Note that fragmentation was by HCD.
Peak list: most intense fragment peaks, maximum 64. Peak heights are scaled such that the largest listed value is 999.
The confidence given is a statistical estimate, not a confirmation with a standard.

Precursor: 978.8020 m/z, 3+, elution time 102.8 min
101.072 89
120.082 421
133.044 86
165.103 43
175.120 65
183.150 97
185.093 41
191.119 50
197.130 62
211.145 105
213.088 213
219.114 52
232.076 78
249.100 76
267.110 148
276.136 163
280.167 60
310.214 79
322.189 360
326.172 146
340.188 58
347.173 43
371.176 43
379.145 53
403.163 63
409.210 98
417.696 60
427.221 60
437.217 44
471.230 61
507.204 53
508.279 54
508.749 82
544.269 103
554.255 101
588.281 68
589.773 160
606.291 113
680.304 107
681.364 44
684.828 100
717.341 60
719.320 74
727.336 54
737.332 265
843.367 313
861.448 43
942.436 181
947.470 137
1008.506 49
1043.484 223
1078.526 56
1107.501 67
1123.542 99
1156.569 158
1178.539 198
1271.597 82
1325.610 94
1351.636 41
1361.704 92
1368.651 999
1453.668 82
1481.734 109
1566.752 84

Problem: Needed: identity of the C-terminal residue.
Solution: Residue: arginine (R).

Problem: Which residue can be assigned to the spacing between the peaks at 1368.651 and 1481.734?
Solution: For a gap of 113.083, the match is leucine or isoleucine (L/I), with residue mass 113.084.

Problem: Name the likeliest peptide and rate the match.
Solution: EHPLEMPIC[+57.0215]AFQLPDLTVYNEDFR
How sure: 0.99

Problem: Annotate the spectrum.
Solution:
101.072,imm. Q
120.082,imm. F
133.044,imm. C(cam)
175.120,y1
183.150,int. PL-CO
185.093,int. PD-CO
211.145,int. PL
213.088,int. PD
219.114,y3++
232.076,int. C[+57.0215]A
249.100,b2-H2O
267.110,b2
276.136,int. FQ
322.189,y2
326.172,int. LPD
340.188,int. PLE
347.173,int. AFQ
371.176,int. PIC[+57.0215]
379.145,int. C[+57.0215]AF
417.696,b7++
427.221,int. PDLT
437.217,y3
471.230,int. PLEM
507.204,int. C[+57.0215]AFQ
554.255,b9++
588.281,b5-H2O
589.773,b10++
606.291,b5
680.304,y5
681.364,int. PLEMPI
684.828,y11++
717.341,int. PIC[+57.0215]AFQ
719.320,b6-H2O
727.336,b12++
737.332,b6
843.367,y6
942.436,y7
947.470,b8
1043.484,y8
1107.501,b9
1156.569,y9
1178.539,b10
1271.597,y10
1325.610,b11
1368.651,y11
1453.668,b12
1481.734,y12
1566.752,b13

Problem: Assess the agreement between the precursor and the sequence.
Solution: A theoretical m/z of 978.7982 puts the error at +3.9 ppm.

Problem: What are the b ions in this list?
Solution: b2, b5, b6, b7, b8, b9, b10, b11, b12 and b13.

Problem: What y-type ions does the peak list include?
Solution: y1, y2, y3, y5, y6, y7, y8, y9, y10, y11 and y12.